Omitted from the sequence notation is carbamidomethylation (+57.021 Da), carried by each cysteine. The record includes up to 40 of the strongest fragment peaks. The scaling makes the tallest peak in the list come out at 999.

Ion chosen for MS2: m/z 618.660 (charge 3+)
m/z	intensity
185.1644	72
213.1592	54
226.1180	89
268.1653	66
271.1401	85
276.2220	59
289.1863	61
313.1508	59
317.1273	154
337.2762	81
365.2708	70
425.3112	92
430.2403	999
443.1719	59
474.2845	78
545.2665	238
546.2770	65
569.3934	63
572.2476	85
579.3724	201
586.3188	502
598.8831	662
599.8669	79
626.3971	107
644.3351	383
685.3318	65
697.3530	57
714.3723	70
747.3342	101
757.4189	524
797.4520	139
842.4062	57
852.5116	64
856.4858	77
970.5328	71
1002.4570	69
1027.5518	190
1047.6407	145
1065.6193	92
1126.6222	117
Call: [+43.0058]-LCSGPGIVGNVLVDPSAR
Estimated confidence: 90%
Calculated monoisotopic mass: 1852.9465 Da; Intensity explained: 49%; Bonds covered: 9 of 17; Organism: Homo sapiens; Neutral mass: 1852.958 Da
Matched peaks: {"185.16": "internal IV-CO", "213.16": "internal IV", "268.17": "internal PGI", "271.14": "internal VGN", "317.13": "b2+", "430.24": "y4+", "443.17": "b4-H2O+", "545.27": "y5+", "644.34": "y6+", "757.42": "y7+", "856.49": "y8+", "970.53": "y9+", "1027.55": "y10+", "1126.62": "y11+"}

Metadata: Taxon: Homo sapiens. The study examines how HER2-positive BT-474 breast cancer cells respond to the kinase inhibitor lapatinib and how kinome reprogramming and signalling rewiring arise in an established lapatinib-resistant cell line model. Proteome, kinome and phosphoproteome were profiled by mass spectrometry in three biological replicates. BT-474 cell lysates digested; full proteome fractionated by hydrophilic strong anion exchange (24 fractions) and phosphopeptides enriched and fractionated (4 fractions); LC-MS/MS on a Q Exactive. Conditions of this sample: strain: BT-474; material: cultured breast cancer cells; extract: full proteome, hydrophilic strong anion exchange fractionation; fraction: 4. The protease used was trypsin. Peptide fragmentation: HCD.